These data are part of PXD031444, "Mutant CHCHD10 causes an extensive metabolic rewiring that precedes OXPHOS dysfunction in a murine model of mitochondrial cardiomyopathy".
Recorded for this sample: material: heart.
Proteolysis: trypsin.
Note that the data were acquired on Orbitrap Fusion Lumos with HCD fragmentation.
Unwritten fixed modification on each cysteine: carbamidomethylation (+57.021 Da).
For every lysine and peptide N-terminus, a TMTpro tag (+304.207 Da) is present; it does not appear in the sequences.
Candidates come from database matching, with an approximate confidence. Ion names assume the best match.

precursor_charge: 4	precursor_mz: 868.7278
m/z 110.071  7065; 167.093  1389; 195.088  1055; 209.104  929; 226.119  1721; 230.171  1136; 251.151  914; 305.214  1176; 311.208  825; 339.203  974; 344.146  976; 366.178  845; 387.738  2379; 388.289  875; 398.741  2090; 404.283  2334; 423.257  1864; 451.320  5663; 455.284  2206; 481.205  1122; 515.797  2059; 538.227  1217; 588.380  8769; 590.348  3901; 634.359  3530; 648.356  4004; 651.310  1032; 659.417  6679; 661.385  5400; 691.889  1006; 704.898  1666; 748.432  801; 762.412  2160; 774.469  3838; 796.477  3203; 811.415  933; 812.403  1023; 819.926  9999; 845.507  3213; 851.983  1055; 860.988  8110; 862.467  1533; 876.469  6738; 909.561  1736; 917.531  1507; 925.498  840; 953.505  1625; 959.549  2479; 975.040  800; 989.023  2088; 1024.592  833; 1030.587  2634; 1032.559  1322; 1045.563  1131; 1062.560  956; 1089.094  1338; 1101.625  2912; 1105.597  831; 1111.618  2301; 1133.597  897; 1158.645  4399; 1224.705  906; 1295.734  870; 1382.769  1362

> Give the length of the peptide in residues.
A total of 29 residues.

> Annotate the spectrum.
H immonium = 110.071, int(GH-CO) = 167.093, int(GH) = 195.088, int(HA) = 209.104, int(PGA) = 226.119, int(HL) = 251.151, intact tag = 305.214, int(LPGA) = 339.203, int(LDD) = 344.146, int(HLD) = 366.178, y4^2 = 398.741, b1 = 404.283, y1 = 451.320, y5^2 = 455.284, int(HLDD) = 481.205, y2 = 588.380, b3 = 590.348, b11^2 = 648.356, y3 = 659.417, b4 = 661.385, y10^2 = 691.889, b12^2 = 704.898, y11^2 = 748.432, b13^2 = 762.412, b5 = 774.469, y4 = 796.477, b14-NH3^2 = 811.415, b14^2 = 819.926, b6 = 845.507, y14-H2O^2 = 851.983, y14^2 = 860.988, b15^2 = 876.469, y5 = 909.561, y15^2 = 917.531, b17^2 = 953.505, b7 = 959.549, y16^2 = 975.040, b18^2 = 989.023, y6 = 1024.592, b8 = 1030.587, y17^2 = 1032.559, b19^2 = 1045.563, b9 = 1101.625, y7 = 1111.618, b10 = 1158.645, y8 = 1224.705, y9 = 1295.734, y10 = 1382.769

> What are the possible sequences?
VADALANAAGHLDDLPGALSALSDLHAHK (very high)

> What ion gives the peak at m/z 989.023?
Identity of m/z 989.023: b18^2 - the first 18 residues (VADALANAAGHLDDLPGA), charge 2+.

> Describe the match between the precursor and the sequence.
The calculated value is m/z 868.7265, and the resulting error is +1.5 ppm.

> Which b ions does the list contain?
b1, b3, b4, b5, b6, b7, b8, b9, b10, b11, b12, b13, b14, b15, b17, b18 and b19.

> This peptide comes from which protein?
Alpha globin 1 (Hba-a1, Q91VB8), residues 63 to 91 (other genes whose proteins hold it: 5).